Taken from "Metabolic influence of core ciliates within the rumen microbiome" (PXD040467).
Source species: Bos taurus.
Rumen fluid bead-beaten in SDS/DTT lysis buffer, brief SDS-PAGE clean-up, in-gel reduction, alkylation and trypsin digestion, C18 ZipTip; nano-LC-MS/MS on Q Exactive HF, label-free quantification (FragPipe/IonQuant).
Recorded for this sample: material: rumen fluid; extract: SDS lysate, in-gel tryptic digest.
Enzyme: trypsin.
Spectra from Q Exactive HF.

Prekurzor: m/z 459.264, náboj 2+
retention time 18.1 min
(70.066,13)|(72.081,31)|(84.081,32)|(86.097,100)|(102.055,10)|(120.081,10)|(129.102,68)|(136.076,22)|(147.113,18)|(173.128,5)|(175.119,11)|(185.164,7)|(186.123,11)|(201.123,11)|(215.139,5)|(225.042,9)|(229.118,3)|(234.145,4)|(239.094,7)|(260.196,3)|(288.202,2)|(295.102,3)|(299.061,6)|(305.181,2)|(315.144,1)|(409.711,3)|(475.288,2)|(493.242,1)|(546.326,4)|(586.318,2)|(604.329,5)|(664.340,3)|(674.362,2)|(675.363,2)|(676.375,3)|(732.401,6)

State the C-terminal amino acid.
It is lysine (K).

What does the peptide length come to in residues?
9 amino acid residues.

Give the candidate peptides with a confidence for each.
GKWGALASK
Certainty: 98%

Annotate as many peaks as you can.
- imm(L/I), 86.097
- y1-H2O, 129.102
- imm(K-NH3), 84.081
- y1, 147.113
- b2, 186.123
- y4-NH3^2+, 201.123
- y7, 732.401
- y6, 546.326
- y2, 234.145
- y3, 305.181
- internal WGA, 315.144